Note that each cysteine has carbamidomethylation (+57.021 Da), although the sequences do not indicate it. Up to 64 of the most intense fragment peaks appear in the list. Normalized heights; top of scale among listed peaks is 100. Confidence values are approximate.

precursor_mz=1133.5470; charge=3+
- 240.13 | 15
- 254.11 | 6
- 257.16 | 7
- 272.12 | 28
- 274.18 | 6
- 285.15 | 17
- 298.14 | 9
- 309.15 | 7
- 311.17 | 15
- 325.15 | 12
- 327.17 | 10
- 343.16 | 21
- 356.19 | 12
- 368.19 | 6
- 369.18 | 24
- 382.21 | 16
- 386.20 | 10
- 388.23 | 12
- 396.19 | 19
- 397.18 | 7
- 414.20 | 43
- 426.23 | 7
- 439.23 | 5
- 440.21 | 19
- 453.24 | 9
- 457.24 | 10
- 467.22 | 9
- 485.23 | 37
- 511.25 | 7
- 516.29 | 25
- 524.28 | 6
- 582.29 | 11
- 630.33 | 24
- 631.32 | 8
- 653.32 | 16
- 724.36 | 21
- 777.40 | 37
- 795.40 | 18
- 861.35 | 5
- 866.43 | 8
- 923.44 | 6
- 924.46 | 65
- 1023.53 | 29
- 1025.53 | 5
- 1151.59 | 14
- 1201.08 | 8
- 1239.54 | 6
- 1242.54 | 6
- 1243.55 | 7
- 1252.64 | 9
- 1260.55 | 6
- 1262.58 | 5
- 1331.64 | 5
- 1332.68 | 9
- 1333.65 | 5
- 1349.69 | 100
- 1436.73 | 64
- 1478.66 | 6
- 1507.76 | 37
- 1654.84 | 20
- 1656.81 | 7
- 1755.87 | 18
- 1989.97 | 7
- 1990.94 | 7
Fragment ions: [(240.13, "int. AAP"), (254.11, "b3-H2O"), (257.16, "y2-NH3"), (272.12, "b3"), (274.18, "y2"), (285.15, "int. ANV"), (309.15, "int. PTQ-H2O"), (311.17, "int. AAAP"), (325.15, "b4-H2O"), (327.17, "int. PTQ"), (343.16, "b4"), (382.21, "int. PAAAA"), (386.20, "a5"), (388.23, "y3"), (396.19, "b5-H2O"), (397.18, "int. GPNQ"), (414.20, "b5"), (426.23, "int. PTQV"), (439.23, "int. PAAAAG"), (457.24, "a6"), (467.22, "b6-H2O"), (485.23, "b6"), (516.29, "y5"), (582.29, "b7"), (630.33, "y6"), (653.32, "b8"), (724.36, "b9"), (777.40, "y7"), (795.40, "b10"), (866.43, "b11"), (924.46, "y8"), (1023.53, "y9"), (1151.59, "y10"), (1252.64, "y11"), (1332.68, "y12-NH3"), (1349.69, "y12"), (1436.73, "y13"), (1478.66, "b17-H2O"), (1507.76, "y14"), (1654.84, "y15"), (1755.87, "y16"), (1989.97, "y18")]
Shortlist:
1) AEAAAAPAAAAGPNQM[+15.9949]SFTFASPTQVFFNGANVR [0.80]
2) AEAAAAPAAAAGP[+15.9949]NQMSFTFASPTQVFFNGANVR [0.15]
Organism: Macaca mulatta | Precursor neutral mass: 3397.619 Da

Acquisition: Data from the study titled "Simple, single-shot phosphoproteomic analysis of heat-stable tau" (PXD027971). Species in the dataset: Macaca mulatta and Rattus norvegicus. Conditions of this sample: material: dorsolateral prefrontal cortex; time: 28.6 years of age; age group: aged; extract: heat-stable fraction, total lysate (unenriched). Protein cleavage by trypsin. Acquisition was done on Q Exactive.